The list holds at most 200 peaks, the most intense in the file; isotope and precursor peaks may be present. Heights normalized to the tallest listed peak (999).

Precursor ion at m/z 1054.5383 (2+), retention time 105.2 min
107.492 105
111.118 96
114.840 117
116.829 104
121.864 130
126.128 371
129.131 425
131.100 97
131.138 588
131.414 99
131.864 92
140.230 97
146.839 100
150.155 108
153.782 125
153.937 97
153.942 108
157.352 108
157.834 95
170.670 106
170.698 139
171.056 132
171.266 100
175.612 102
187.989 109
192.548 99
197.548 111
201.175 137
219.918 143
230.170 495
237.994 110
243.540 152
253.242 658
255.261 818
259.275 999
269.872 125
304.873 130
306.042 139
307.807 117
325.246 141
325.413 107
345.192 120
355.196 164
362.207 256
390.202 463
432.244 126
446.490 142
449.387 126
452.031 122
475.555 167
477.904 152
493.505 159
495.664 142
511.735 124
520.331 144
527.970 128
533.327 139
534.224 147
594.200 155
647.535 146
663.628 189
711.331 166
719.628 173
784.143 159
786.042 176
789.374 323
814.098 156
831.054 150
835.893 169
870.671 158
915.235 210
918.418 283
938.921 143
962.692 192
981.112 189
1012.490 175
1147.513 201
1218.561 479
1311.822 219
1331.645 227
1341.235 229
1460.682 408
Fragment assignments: [(126.128, "tag reporter"), (129.131, "tag reporter"), (131.138, "tag reporter"), (230.170, "tag ion"), (362.207, "a1"), (390.202, "b1"), (520.331, "y3"), (789.374, "b6"), (918.418, "b7"), (1147.513, "b9"), (1218.561, "b10"), (1331.645, "b11"), (1460.682, "b12")]
Peptide candidates:
  [TMT6plex]-C[Carbamidomethyl]IGGGDETQALEQSGK[TMT6plex] | almost certain, 99%
Modified residues: a TMT 6/10/11-plex tag on the N-terminus, carbamidomethylation on C1 and a TMT 6/10/11-plex tag on K16 | Elemental formula: C81[13C]8H148N22[15N]2O32S | Monoisotopic mass: 2107.0621 Da | Intensity explained: 29% | Observed mass: 2107.062 Da | Residues whose order the peaks leave open: I2-D6, T8-Q9, S14-K16

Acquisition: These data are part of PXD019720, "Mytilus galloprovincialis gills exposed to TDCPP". Sampled organism(s): Mytilus galloprovincialis. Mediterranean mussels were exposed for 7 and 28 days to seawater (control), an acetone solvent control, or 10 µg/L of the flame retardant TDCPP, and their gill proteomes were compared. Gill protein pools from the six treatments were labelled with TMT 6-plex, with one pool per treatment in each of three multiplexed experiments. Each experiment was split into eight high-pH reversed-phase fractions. Recorded for this sample: run type: fraction series; material: gills; mixed conditions: control, solvent control (acetone) and TDCPP 10 µg/L at 7 and 28 days; extract: high pH reversed-phase peptide fraction; fraction: fraction 3. Proteolysis was carried out with trypsin. Source instrument: LTQ Orbitrap Elite.